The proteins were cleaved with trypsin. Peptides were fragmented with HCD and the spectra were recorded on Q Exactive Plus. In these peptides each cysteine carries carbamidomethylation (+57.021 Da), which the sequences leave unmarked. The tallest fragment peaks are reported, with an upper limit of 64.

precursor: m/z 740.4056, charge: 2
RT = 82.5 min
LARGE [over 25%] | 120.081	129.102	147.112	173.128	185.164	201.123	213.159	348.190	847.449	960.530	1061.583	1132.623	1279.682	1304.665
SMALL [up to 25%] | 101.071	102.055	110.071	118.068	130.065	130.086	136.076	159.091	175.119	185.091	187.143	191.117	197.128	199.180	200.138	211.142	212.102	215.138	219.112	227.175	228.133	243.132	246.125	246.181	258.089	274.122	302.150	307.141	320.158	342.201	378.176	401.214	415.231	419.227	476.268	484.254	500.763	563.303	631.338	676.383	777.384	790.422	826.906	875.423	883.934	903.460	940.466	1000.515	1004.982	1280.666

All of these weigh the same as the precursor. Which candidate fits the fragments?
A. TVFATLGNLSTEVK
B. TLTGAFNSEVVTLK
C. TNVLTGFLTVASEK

A, that is, TVFATLGNLSTEVK.

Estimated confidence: firm, 99%
Ions assigned: 173.128: a2; 847.449: y8; 201.123: b2; 120.081: F immonium; 1061.583: y10; 1279.682: y12; 960.530: y9; 348.190: b3; 129.102: y1-18; 1132.623: y11; 147.112: y1; 219.112: internal FA; 563.303: y5; 302.150: internal FAT-18; 320.158: internal FAT; 215.138: internal TL; 130.086: y1-17; 191.117: internal FA-28; 790.422: y7; 631.338: y12-18^2+; 476.268: y4; 102.055: E immonium; 187.143: internal TL-28; 197.128: internal TL-18; 246.181: y2; 228.133: internal NL; 419.227: b4; 676.383: y6; 401.214: b4-18; 200.138: internal NL-28